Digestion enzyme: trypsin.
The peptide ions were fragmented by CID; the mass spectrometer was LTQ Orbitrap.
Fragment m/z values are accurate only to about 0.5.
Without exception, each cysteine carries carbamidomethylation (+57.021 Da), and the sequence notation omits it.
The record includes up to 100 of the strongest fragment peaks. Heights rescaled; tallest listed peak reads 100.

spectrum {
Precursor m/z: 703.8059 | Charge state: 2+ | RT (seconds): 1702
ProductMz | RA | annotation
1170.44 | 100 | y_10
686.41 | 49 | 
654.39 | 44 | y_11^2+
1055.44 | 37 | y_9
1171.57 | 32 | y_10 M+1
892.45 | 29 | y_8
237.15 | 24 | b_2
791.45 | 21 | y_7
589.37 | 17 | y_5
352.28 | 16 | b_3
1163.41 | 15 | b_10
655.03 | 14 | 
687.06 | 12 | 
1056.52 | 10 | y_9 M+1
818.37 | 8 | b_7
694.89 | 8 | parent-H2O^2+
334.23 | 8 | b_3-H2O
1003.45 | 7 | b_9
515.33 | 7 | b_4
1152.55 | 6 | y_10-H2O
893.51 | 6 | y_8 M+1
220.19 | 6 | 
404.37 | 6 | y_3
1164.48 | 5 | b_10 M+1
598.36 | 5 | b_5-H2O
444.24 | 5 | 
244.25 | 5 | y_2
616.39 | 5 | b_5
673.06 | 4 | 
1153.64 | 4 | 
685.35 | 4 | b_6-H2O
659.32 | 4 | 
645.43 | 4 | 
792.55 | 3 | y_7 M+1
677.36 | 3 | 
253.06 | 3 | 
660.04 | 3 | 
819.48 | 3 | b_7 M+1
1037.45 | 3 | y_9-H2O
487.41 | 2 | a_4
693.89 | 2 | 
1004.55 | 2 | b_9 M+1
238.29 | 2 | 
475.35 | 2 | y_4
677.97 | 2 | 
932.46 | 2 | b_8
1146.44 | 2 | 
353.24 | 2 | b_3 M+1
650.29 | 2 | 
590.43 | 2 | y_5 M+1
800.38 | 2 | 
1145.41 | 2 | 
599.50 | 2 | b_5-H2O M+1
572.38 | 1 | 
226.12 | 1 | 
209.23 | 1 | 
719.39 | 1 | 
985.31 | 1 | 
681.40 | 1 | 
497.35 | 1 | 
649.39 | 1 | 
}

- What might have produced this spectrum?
  VHDYTSDNACPK - very high, 99%

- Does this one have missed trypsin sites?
  Missed cleavages: none.

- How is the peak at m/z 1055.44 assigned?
  m/z: 1055.44 | Ion: y_9 | Description: the last 9 residues (YTSDNACPK), charge 1+

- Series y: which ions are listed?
  y2, y3, y4, y5, y7, y8, y9, y10 and y11.

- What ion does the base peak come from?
  Assignment for m/z 1170.44: y_10, i.e. the last 10 residues (DYTSDNACPK), charge 1+.